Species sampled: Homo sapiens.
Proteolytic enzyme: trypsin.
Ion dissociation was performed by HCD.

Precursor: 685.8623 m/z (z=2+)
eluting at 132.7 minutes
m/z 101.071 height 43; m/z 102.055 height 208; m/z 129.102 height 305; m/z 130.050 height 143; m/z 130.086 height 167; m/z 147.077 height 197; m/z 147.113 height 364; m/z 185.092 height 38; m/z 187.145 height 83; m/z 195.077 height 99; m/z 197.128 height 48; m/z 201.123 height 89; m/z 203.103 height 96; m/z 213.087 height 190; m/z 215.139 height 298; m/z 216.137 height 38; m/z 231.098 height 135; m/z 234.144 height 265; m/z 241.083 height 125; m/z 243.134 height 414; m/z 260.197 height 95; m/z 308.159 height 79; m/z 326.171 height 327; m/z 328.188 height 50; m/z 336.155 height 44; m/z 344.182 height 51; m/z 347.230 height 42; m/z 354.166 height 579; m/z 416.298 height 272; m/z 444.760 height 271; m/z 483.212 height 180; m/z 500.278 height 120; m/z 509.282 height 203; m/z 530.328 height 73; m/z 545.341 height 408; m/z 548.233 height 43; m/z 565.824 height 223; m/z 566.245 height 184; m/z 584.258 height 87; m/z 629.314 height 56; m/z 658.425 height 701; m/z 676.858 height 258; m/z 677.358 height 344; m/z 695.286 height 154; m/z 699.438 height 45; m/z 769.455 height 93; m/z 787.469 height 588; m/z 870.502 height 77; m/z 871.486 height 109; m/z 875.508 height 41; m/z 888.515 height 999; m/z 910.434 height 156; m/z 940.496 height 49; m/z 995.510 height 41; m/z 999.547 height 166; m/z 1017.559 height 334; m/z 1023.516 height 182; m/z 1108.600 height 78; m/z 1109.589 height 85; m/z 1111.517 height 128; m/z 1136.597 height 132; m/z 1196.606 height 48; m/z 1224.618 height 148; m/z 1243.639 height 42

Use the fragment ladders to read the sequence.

The neutral mass calculated from the precursor m/z 685.8623 and charge 2+ is 1369.710 Da.

The y ladder begins at 19.018 (water plus a proton) and is read from the C-terminus:
y1 147.113: +128.095 = K
y2 260.197: +113.084 = L/I
y3 416.298: +156.101 = R
y4 545.341: +129.043 = E
y5 658.425: +113.084 = L/I
y6 787.469: +129.044 = E
y7 888.515: +101.046 = T
y8 1017.559: +129.044 = E
Last y ion to whole peptide (MH+): 353.16 = a gap of unknown composition

b ladder, starting at 1.007 for a proton, read from the N-terminus:
b? 241.083: +240.076 = a gap of unknown composition
b? 354.166: +113.083 = L/I
b? 483.212: +129.046 = E
b? 584.258: +101.046 = T
b? 1111.517: +527.259 = a gap of unknown composition
b? 1224.618: +113.101 = L/I
Delta (MH+ - H2O - last b): 128.09 = K

So far the sequence reads <240.076>LETELERLK, with masses in place of the unread parts. L = Leu or Ile.

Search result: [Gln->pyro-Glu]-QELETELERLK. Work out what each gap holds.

240.076: [Gln->pyro-Glu]-QE, 240.075 by calculation
The peptide's calculated mass is 1369.709 Da.

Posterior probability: 99%
Fragment matches:
  101.071 imm. Q
  102.055 imm. E
  129.102 y(1)-18
  130.086 y(1)-17
  147.113 y(1)
  203.103 internal ET-28
  213.087 a(2)
  215.139 internal EL-28
  231.098 internal ET
  241.083 b(2)
  243.134 internal EL
  260.197 y(2)
  326.171 a(3)
  336.155 b(3)-18
  344.182 internal LET
  354.166 b(3)
  416.298 y(3)
  444.760 y(7)^2
  483.212 b(4)
  500.278 y(8)-18^2
  509.282 y(8)^2
  545.341 y(4)
  565.824 y(9)^2
  566.245 b(5)-18
  584.258 b(5)
  658.425 y(5)
  676.858 prec-18^2
  677.358 prec-18^2 13C
  695.286 b(6)-18
  769.455 y(6)-18
  787.469 y(6)
  870.502 y(7)-18
  871.486 y(7)-17
  888.515 y(7)
  999.547 y(8)-18
  1017.559 y(8)
  1111.517 b(9)
  1224.618 b(10)